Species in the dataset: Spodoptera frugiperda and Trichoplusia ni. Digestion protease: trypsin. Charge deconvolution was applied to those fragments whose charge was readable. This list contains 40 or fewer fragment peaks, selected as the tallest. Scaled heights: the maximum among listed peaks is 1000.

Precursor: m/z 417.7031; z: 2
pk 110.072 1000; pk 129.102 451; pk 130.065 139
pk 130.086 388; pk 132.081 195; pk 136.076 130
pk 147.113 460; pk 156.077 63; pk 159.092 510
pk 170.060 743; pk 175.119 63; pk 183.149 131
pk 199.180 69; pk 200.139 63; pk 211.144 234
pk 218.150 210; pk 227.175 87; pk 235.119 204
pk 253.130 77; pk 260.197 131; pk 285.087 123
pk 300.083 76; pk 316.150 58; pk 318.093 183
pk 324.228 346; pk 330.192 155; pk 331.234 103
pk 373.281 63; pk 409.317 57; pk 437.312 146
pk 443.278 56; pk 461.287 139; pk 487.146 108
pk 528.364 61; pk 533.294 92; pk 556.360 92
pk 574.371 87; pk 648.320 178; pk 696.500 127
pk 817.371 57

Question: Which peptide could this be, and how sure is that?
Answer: WDSDLAK (prob. 98%)

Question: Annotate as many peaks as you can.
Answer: 147.11 y1 +K | 218.15 y2 +A | 331.23 y3 +L | 533.29 y5 +SD | 648.32 y6 +D | 129.10 y1-H2O | 130.09 y1-NH3 | 200.14 y2-H2O | 316.15 y6-NH3^2 | 300.08 internal-DSD-H2O | 318.09 internal-DSD | 159.09 imm. W

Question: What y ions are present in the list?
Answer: y1, y2, y3, y5 and y6.

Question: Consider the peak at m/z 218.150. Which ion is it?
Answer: The peak at m/z 218.150 is y2: the last 2 residues (AK), charge 1+.